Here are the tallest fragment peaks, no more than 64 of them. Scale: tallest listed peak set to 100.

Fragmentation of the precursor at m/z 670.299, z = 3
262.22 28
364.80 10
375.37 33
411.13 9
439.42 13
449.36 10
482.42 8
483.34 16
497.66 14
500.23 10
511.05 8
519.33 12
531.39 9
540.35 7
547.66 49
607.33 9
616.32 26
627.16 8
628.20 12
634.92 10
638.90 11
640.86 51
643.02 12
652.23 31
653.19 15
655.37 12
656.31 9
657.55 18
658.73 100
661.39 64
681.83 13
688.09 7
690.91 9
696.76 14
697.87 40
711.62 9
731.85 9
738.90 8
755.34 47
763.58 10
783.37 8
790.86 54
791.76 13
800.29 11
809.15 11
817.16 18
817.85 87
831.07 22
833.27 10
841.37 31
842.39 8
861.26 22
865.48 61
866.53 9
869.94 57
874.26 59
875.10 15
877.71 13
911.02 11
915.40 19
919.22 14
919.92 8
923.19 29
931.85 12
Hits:
1) GNVGTADNWGC[Carbamidomethyl]NM[Oxidation]QIIDK: 0.99
Mods: carbamidomethylation on C11 and oxidation on M13 | Molecular formula: C82H129N25O30S2 | Backbone bonds with an ion: 12 of 17 | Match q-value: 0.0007 | Cleavage: one end was not made by the enzyme
Fragment annotation: 262.22 y2; 375.37 y3; 411.13 b5-H2O; 439.42 y7 2+; 482.42 b6-H2O; 483.34 b6-NH3; 500.23 b6; 547.66 y9 2+; 616.32 y5; 640.86 y10 2+; 755.34 y12 2+; 763.58 y6; 790.86 y13 2+; 817.85 b15 2+; 841.37 y14 2+; 865.48 b16-H2O 2+; 869.94 y15 2+; 874.26 b16 2+; 915.40 b9; 931.85 b17 2+

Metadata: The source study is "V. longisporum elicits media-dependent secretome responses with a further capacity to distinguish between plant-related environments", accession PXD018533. Sample species: Verticillium longisporum. The sample: strain: Vl43; material: culture supernatant (exoproteome); medium: simulated xylem medium; time: 4 days in test medium after 4 days pre-culture. Proteins were proteolysed with trypsin. The fragmentation method was CID, and the measurements were made on LTQ Orbitrap Velos. The fragment scans are low resolution (about ±0.5 m/z).